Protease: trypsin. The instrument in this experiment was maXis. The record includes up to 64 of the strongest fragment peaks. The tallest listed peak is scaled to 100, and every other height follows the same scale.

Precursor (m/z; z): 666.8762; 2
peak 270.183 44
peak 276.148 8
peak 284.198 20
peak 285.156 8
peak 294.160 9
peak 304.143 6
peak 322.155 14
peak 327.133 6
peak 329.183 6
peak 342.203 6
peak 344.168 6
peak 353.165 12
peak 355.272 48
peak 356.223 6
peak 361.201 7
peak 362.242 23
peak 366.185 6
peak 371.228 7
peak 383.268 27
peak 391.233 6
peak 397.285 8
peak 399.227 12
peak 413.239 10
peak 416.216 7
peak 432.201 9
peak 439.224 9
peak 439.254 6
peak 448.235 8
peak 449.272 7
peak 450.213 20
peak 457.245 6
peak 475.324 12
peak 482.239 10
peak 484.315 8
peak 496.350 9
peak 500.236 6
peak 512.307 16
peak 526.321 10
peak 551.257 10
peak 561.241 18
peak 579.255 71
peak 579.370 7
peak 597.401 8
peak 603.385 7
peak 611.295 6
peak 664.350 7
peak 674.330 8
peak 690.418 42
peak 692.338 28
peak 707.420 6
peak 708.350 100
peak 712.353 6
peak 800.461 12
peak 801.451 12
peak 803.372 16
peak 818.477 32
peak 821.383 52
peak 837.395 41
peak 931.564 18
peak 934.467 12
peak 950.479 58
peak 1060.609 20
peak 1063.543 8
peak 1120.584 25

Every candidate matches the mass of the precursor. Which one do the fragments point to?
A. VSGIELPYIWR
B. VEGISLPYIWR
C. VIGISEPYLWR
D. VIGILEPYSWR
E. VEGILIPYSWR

(D)

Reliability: very strong
Fragment annotation:
| m/z | ion |
|---|---|
| 361.20 | y2 |
| 448.24 | y3 |
| 611.30 | y4 |
| 708.35 | y5 |
| 837.40 | y6 |
| 950.48 | y7 |
| 1120.58 | y9 |
| 270.18 | b3 |
| 383.27 | b4 |
| 496.35 | b5 |
| 355.27 | a4 |
| 284.20 | internal-IGI |
| 356.22 | internal-ILE |
| 397.29 | internal-IGIL |
| 413.24 | internal-GILE |